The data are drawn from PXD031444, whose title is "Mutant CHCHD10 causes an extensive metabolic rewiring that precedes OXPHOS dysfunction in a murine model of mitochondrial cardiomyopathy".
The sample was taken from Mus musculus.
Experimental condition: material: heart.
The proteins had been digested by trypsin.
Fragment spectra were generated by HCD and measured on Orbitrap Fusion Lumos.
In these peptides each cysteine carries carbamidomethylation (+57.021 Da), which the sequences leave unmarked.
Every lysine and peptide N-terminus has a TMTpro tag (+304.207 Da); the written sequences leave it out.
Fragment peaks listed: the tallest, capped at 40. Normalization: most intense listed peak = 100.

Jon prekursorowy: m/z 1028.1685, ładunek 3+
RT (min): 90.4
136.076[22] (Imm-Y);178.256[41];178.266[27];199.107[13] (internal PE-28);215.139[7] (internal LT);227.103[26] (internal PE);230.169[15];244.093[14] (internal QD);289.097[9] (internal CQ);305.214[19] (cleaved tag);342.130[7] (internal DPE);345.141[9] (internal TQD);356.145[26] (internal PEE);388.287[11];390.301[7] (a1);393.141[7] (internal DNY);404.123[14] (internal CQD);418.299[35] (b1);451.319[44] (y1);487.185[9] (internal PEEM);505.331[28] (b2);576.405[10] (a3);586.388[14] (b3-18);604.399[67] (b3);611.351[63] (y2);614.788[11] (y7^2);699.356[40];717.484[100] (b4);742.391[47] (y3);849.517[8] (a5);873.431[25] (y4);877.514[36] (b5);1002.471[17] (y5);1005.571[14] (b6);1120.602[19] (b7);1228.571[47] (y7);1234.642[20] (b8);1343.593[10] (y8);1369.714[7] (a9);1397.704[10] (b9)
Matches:
  LSVLCQDNYLTQDPEEMMCK (99%)
Chemical formula: C118[13C]14H214N28[15N]4O43S4
Monoisotopic mass: 3081.4776 Da
Error: +2.0 ppm
Matched intensity: 86%
Bond coverage: 16 of 19
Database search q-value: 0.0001
Source protein: Complement factor H-related protein C (Cfhr4, Q0KHD3)
Protein positions: 536-555
Measured neutral mass: 3081.484 Da